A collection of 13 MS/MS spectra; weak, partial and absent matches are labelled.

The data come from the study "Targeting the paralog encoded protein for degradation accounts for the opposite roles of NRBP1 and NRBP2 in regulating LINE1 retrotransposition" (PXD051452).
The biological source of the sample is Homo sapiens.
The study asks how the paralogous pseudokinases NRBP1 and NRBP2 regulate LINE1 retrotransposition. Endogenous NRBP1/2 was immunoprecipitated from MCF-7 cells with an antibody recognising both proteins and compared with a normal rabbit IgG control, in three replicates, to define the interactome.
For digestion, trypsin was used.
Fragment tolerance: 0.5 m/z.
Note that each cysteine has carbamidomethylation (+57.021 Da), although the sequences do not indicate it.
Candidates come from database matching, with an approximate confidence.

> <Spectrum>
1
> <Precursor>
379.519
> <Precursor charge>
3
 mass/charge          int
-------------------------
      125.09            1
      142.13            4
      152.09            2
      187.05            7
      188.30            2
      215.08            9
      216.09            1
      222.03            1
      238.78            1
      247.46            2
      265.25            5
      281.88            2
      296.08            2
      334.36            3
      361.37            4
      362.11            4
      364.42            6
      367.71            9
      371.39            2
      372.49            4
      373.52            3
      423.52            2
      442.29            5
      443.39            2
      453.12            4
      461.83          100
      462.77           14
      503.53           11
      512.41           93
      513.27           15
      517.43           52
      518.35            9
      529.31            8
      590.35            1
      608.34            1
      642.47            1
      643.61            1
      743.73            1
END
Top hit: ITNISSDDSGK 90%
Modifications: none
Intensity explained: 59%
Bond coverage: 4 of 10
Species: Homo sapiens
Neutral mass: 1135.535 Da
Explained peaks:
m/z 215.08: b2
m/z 265.25: b5(2+)
m/z 442.29: b4
m/z 443.39: b4 13C
m/z 461.83: y9(2+)
m/z 503.53: y10-18(2+)
m/z 512.41: y10(2+)
m/z 529.31: b5

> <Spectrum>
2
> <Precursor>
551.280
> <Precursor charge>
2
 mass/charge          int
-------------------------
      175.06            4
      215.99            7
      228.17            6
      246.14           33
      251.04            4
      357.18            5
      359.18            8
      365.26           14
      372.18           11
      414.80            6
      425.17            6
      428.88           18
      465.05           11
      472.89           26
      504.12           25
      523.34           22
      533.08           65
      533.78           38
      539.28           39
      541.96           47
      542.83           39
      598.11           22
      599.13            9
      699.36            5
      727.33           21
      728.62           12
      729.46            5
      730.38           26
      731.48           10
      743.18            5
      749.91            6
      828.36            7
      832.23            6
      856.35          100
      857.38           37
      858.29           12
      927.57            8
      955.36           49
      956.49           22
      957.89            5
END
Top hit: SQRPEEEVK 99%
Modifications: none
Intensity explained: 54%
Bond coverage: 6 of 8
Species: Homo sapiens
Neutral mass: 1100.545 Da
Explained peaks:
m/z 215.99: b2
m/z 228.17: y2-18
m/z 246.14: y2
m/z 357.18: y3-18
m/z 372.18: b3
m/z 428.88: b7(2+)
m/z 504.12: y4
m/z 541.96: prec-18(2+)
m/z 699.36: a6
m/z 727.33: b6
m/z 730.38: y6
m/z 731.48: y6 13C
m/z 828.36: a7
m/z 856.35: b7
m/z 857.38: b7 13C
m/z 955.36: b8
m/z 956.49: b8 13C

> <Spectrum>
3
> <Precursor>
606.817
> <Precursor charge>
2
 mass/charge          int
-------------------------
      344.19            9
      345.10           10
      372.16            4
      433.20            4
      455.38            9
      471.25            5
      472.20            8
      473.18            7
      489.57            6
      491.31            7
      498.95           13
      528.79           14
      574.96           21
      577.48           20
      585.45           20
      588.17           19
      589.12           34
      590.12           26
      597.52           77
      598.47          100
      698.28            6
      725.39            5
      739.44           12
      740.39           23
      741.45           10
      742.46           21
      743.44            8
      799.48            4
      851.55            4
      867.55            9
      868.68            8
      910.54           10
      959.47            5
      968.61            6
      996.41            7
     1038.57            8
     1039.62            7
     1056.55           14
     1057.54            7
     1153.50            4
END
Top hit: RPCTLNPAQR 99%
Modifications: only the fixed ones
Intensity explained: 32%
Bond coverage: 6 of 9
Species: Homo sapiens
Neutral mass: 1211.619 Da
Explained peaks:
m/z 471.25: y4
m/z 528.79: y9(2+)
m/z 585.45: y5
m/z 597.52: prec-18(2+)
m/z 725.39: b6-17
m/z 742.46: b6
m/z 743.44: b6 13C
m/z 799.48: y7
m/z 910.54: b8
m/z 959.47: y8
m/z 1056.55: y9
m/z 1057.54: y9 13C

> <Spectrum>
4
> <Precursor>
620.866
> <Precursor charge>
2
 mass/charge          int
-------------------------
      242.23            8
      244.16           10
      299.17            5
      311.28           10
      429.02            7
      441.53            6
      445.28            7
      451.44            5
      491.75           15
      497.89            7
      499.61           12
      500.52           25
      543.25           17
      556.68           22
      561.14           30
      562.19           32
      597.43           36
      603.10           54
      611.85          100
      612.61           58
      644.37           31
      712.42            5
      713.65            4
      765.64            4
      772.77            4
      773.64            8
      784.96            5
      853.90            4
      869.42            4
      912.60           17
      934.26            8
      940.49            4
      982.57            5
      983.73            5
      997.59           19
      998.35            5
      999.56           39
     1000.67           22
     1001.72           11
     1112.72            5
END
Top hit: LKSEADKPKPK 99%
Modifications: none
Intensity explained: 55%
Bond coverage: 6 of 10
Species: Homo sapiens
Neutral mass: 1239.717 Da
Explained peaks:
m/z 242.23: b2
m/z 244.16: y2
m/z 299.17: y5(2+)
m/z 311.28: b3-18
m/z 451.44: y4-18
m/z 491.75: y9-18(2+) or y9-17(2+)
m/z 499.61: b9(2+)
m/z 500.52: y9(2+)
m/z 597.43: y5
m/z 611.85: prec-18(2+)
m/z 644.37: b6
m/z 712.42: y6
m/z 869.42: b8
m/z 912.60: y8
m/z 982.57: y9-17
m/z 997.59: b9
m/z 999.56: y9
m/z 1000.67: y9 13C

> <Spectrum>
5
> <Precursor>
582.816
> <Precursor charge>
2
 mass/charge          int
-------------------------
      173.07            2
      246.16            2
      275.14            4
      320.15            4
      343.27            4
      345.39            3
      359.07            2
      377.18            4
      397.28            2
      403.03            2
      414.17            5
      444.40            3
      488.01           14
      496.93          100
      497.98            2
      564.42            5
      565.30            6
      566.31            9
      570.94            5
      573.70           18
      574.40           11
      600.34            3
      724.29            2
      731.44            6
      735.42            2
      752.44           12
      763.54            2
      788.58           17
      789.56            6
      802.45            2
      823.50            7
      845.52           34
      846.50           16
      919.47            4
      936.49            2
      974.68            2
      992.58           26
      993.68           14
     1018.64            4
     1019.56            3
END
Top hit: ATKIWMGMVK 99%
Modifications: none
Intensity explained: 60%
Bond coverage: 7 of 9
Species: Homo sapiens
Neutral mass: 1163.617 Da
Explained peaks:
m/z 173.07: b2
m/z 246.16: y2
m/z 377.18: y3
m/z 397.28: b4-17
m/z 414.17: b4
m/z 496.93: y8(2+)
m/z 565.30: y5
m/z 573.70: prec-18(2+)
m/z 600.34: b5
m/z 731.44: b6
m/z 788.58: b7
m/z 789.56: b7 13C
m/z 919.47: b8
m/z 992.58: y8
m/z 993.68: y8 13C
m/z 1018.64: b9
m/z 1019.56: b9 13C

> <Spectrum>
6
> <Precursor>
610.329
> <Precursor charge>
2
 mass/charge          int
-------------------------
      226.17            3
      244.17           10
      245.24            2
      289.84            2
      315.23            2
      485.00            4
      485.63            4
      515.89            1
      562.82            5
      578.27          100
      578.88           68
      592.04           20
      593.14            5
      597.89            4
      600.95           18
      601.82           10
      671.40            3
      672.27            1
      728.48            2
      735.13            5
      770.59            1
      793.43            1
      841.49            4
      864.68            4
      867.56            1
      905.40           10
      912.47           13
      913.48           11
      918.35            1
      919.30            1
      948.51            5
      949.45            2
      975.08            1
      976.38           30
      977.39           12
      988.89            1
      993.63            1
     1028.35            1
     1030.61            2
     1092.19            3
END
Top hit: (+42.01)-M(+15.99)FRIEGLAPK 90%
Modifications: acetylation on the N-terminus and oxidation on M1
Intensity explained: 52%
Bond coverage: 3 of 9
Species: Homo sapiens
Neutral mass: 1218.643 Da
Explained peaks:
m/z 226.17: y2-18
m/z 244.17: y2
m/z 485.00: y5
m/z 578.27: a4
m/z 600.95: prec-18(2+)
m/z 735.13: b5
m/z 905.40: b7
m/z 948.51: a8
m/z 976.38: b8
m/z 977.39: b8 13C

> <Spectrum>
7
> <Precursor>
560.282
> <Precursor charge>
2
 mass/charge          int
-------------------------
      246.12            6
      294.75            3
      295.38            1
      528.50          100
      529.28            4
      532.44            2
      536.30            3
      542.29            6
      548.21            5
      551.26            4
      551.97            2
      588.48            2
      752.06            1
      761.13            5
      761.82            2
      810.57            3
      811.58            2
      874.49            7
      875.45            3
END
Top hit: VVM(+15.99)ADRGEAR 60%
Neutral mass: 1118.549 Da
Explained peaks:
m/z 246.12: y2
m/z 294.75: y5(2+)
m/z 532.44: b5
m/z 588.48: y5
m/z 874.49: b8
m/z 875.45: b8 13C

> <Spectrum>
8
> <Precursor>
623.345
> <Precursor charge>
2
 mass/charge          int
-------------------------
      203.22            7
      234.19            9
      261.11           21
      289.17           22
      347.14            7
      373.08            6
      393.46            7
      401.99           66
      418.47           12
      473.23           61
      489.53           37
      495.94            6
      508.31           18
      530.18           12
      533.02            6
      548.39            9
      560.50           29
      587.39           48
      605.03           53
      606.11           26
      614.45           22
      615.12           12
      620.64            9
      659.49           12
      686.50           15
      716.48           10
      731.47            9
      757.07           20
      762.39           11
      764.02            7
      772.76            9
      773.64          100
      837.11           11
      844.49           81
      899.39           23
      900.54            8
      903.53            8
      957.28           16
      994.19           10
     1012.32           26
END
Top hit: AM(+15.99)QAAKRANIR 60%
Neutral mass: 1244.675 Da
Explained peaks:
m/z 347.14: b3
m/z 401.99: y3
m/z 473.23: y4
m/z 614.45: prec-18(2+)
m/z 773.64: b7
m/z 844.49: b8
m/z 899.39: y8
m/z 900.54: y8 13C

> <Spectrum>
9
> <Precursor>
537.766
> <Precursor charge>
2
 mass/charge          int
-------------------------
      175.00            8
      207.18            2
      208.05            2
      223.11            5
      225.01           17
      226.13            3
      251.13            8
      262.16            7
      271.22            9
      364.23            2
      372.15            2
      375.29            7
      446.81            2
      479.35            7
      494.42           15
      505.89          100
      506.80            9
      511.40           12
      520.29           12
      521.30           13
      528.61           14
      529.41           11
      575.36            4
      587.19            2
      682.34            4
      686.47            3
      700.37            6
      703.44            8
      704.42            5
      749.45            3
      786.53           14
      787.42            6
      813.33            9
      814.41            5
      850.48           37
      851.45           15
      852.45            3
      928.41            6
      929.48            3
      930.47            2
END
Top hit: SHM(+15.99)QSIIDK 99%
Modifications: oxidation on M3
Intensity explained: 41%
Bond coverage: 8 of 8
Neutral mass: 1073.517 Da
Explained peaks:
m/z 207.18: b2-18
m/z 225.01: b2
m/z 262.16: y2
m/z 372.15: b3
m/z 375.29: y3
m/z 494.42: y8(2+)
m/z 528.61: prec-18(2+)
m/z 575.36: y5
m/z 587.19: b5
m/z 682.34: b6-18
m/z 686.47: y6-17
m/z 700.37: b6
m/z 703.44: y6
m/z 813.33: b7
m/z 814.41: b7 13C
m/z 850.48: y7
m/z 851.45: y7 13C
m/z 928.41: b8
m/z 929.48: b8 13C

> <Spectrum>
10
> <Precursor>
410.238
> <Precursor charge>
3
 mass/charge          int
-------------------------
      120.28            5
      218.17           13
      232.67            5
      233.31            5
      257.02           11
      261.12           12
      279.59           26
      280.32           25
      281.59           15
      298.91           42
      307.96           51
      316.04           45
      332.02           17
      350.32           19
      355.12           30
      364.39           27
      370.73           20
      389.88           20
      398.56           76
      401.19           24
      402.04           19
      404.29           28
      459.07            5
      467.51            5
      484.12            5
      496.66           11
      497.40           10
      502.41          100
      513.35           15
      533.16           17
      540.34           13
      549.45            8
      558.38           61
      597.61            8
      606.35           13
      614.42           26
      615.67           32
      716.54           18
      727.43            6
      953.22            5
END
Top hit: QREVTLGQVAK 90%
Modifications: none
Intensity explained: 38%
Bond coverage: 4 of 10
Species: Homo sapiens
Neutral mass: 1227.692 Da
Explained peaks:
m/z 218.17: y2
m/z 298.91: b5-18(2+)
m/z 307.96: b5(2+)
m/z 364.39: b6(2+)
m/z 404.29: prec-18(3+)
m/z 497.40: b9-18(2+)
m/z 502.41: y5
m/z 513.35: b4
m/z 614.42: b5
m/z 716.54: y7
m/z 727.43: b6

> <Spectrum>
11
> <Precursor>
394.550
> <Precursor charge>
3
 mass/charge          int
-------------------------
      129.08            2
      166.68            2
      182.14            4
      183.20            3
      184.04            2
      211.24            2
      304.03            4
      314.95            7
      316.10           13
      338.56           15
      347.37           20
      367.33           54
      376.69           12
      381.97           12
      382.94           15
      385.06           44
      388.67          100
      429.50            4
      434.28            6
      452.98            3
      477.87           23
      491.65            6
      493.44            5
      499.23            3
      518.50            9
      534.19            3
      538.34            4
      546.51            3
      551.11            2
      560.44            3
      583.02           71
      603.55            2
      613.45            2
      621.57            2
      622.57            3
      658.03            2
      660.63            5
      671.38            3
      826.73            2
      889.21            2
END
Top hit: QVSVFQAM(+15.99)KK 99%
Modifications: oxidation on M8
Intensity explained: 40%
Bond coverage: 4 of 9
Species: Homo sapiens
Neutral mass: 1180.628 Da
Explained peaks:
m/z 129.08: y1-18
m/z 385.06: y6(2+)
m/z 388.67: prec-18(3+)
m/z 434.28: y7(2+)
m/z 477.87: y8(2+)
m/z 493.44: y4
m/z 518.50: b9(2+) or y9-18(2+)
m/z 671.38: b6-18

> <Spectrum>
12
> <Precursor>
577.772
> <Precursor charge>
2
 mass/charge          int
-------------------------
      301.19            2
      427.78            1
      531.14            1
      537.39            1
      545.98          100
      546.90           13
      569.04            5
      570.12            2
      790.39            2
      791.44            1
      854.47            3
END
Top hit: SGRPM(+15.99)ASGYGR 60%
Neutral mass: 1153.529 Da
Explained peaks:
m/z 301.19: b3
m/z 569.04: prec-18(2+)
m/z 854.47: y8

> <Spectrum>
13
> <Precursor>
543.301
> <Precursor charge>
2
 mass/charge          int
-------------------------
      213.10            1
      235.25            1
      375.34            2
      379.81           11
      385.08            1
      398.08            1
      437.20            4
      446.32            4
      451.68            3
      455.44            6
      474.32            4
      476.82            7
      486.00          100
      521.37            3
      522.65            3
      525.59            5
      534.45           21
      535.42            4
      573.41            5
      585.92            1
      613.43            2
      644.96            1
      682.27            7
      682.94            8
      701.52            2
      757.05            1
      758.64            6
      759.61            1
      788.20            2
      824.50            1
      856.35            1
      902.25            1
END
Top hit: DPDGKVVLSR 99%
Modifications: none
Intensity explained: 73%
Bond coverage: 6 of 9
Species: Homo sapiens
Neutral mass: 1084.587 Da
Explained peaks:
m/z 379.81: y7(2+)
m/z 437.20: y8(2+)
m/z 474.32: y4
m/z 476.82: y9-18(2+)
m/z 486.00: y9(2+)
m/z 534.45: prec-18(2+)
m/z 573.41: y5
m/z 758.64: y7
m/z 759.61: y7 13C
m/z 824.50: b8